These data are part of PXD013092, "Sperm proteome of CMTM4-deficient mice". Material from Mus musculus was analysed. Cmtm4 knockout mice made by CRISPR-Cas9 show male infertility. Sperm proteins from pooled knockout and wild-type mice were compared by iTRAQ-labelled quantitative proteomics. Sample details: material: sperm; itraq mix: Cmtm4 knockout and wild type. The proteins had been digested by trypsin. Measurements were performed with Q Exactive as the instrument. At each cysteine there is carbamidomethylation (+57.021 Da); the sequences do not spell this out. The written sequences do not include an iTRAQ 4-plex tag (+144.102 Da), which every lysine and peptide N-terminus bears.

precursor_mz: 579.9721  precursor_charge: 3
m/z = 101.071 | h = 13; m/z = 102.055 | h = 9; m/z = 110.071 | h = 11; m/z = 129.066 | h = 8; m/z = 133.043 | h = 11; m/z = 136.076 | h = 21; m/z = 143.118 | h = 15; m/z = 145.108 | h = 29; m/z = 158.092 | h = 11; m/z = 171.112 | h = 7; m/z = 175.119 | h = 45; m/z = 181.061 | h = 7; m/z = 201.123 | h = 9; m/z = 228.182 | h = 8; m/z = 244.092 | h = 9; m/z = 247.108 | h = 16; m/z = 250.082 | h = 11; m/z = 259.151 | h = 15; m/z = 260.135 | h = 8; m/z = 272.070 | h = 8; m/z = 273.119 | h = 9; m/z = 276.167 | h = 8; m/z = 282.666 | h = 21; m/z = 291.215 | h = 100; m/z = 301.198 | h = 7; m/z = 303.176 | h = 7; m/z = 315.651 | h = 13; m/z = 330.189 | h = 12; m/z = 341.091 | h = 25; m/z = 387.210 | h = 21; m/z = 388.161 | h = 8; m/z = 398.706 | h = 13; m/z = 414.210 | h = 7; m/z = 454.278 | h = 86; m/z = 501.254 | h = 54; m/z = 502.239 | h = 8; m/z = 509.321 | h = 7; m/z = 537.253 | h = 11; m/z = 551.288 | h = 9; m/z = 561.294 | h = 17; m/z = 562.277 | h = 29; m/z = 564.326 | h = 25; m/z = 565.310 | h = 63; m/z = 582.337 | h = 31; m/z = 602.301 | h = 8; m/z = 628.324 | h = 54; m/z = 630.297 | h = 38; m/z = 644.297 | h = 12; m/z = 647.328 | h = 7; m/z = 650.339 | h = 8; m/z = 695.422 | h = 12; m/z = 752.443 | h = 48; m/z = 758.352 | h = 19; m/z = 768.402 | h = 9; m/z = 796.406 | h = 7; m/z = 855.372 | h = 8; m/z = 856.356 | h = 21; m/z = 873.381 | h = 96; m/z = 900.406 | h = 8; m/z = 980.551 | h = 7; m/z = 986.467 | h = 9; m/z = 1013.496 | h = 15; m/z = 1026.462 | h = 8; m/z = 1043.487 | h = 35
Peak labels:
  101.071 Imm-Q
  102.055 Imm-E
  129.066 internal AG
  136.076 Imm-Y
  143.118 internal LG-28
  145.108 tag ion
  171.112 internal LG
  244.092 internal NE
  259.151 b1
  291.215 y1
  330.189 b2
  387.210 b3
  454.278 y2
  501.254 b4
  564.326 y3-18
  565.310 y3-17
  582.337 y3
  602.301 a5
  630.297 b5
  695.422 y4
  752.443 y5
  758.352 b6
  855.372 b7-18
  856.356 b7-17
  873.381 b7
  980.551 y7
  986.467 b8
  1026.462 b9-17
  1043.487 b9
Match: NAGNEQDLGIQYK (99%)
Monoisotopic mass: 1736.8937 Da; Matched intensity: 64%; Backbone bonds with an ion: 12 of 12; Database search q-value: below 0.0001; Species: Mus musculus